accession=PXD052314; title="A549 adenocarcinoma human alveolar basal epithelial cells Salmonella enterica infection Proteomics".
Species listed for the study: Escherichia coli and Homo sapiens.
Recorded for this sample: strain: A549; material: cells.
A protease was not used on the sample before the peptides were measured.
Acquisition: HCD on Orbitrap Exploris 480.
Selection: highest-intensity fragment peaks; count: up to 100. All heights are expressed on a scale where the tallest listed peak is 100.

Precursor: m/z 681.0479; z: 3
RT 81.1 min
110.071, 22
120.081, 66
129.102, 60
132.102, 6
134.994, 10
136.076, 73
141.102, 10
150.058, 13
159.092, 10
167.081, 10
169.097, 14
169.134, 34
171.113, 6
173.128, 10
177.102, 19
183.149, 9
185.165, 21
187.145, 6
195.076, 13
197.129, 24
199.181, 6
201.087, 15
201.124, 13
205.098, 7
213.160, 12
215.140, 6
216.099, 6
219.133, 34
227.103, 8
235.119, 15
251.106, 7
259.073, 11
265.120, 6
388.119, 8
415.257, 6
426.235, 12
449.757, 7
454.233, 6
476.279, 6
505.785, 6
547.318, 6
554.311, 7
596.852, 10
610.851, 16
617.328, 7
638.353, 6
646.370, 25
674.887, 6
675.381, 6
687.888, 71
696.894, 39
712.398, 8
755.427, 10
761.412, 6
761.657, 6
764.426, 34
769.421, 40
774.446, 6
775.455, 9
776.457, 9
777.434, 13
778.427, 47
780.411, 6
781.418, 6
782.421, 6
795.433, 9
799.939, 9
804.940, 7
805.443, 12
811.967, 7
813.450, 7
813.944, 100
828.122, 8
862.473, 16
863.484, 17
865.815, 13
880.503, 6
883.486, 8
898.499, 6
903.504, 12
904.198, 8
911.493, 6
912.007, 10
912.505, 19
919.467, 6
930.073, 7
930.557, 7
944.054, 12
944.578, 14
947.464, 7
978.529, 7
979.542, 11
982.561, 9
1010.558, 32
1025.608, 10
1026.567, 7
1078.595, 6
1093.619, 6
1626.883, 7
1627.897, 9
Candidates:
  VPYPRIHFPLATYAPVIS (99%)
PTMs: none
Calculated mass: 2040.1197 Da
Precursor mass error: +1.1 ppm
Intensity explained: 59%
Bonds covered: 11 of 17
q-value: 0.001
Peak labels:
ion	m/z
b(14)(2+)	813.944
immonium Y	136.076
b(12)-18(2+)	687.888
immonium F	120.081
b(13)(2+)	778.427
b(13)-18(2+)	769.421
b(12)(2+)	696.894
a(2)	169.134
PYPRIH internal	764.426
y(2)	219.133
b(8)	1010.558
b(11)(2+)	646.370
b(2)	197.129
immonium H	110.071
VI-28 internal	185.165
b(16)(2+)+i	912.505
b(7)	863.484
b(10)(2+)	610.851
b(15)(2+)	862.473
AP internal	169.097
y(2)-18	201.124
b(14)-18(2+)+i	805.443
VI internal	213.160
b(16)(2+)	912.007
AP-28 internal	141.102
a(8)	982.561
b(14)+i	1627.897
b(14)	1626.883
PLATYA internal	617.328
b(14)-18(2+)	804.940
b(9)(2+)	554.311
TY internal	265.120
b(8)(2+)	505.785
y(4)	415.257